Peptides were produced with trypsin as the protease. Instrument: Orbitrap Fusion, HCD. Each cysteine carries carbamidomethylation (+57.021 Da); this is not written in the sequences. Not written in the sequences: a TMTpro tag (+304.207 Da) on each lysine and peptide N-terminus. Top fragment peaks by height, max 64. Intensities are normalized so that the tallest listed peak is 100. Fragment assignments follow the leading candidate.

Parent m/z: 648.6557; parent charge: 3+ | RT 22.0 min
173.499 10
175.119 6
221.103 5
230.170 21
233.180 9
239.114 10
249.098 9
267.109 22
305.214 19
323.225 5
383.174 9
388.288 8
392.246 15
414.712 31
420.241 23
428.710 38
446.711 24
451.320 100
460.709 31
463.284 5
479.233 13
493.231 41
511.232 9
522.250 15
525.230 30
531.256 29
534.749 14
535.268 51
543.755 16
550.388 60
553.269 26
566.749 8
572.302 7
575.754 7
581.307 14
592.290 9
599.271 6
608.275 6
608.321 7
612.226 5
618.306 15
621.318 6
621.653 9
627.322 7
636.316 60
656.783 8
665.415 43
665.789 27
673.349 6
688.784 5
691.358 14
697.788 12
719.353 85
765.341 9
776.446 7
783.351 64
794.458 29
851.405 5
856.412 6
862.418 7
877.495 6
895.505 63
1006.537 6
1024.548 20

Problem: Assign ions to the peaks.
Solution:
| m/z | ion |
|---|---|
| 451.320 | y1 +K |
| 550.388 | y2 +V |
| 665.415 | y3 +D |
| 794.458 | y4 +E |
| 895.505 | y5 +T |
| 1024.548 | y6 +E |
| 581.307 | y7++ +H |
| 420.241 | b1 +D |
| 535.268 | b2 +D |
| 636.316 | b3 +T |
| 783.351 | b4 +M[+15.9949] |
| 460.709 | b5++ +H |
| 525.230 | b6++ +E |
| 575.754 | b7++ +T |
| 697.788 | b9++ +ED |
| 776.446 | y4-H2O |
| 877.495 | y5-H2O |
| 1006.537 | y6-H2O |
| 572.302 | y7-H2O++ |
| 618.306 | b3-H2O |
| 719.353 | b4-CH4SO |
| 765.341 | b4-H2O |
| 856.412 | b5-CH4SO |
| 566.749 | b7-H2O++ |
| 688.784 | b9-H2O++ |
| 392.246 | a1 |
| 608.321 | a3 |
| 627.322 | parent-CH4SO+++ |
| 239.114 | HE-CO internal |
| 249.098 | HE-H2O internal |
| 267.109 | HE internal |
| 305.214 | cleaved tag |

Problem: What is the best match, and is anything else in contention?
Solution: DDTM[+15.9949]HETEDVK, near certain, 99%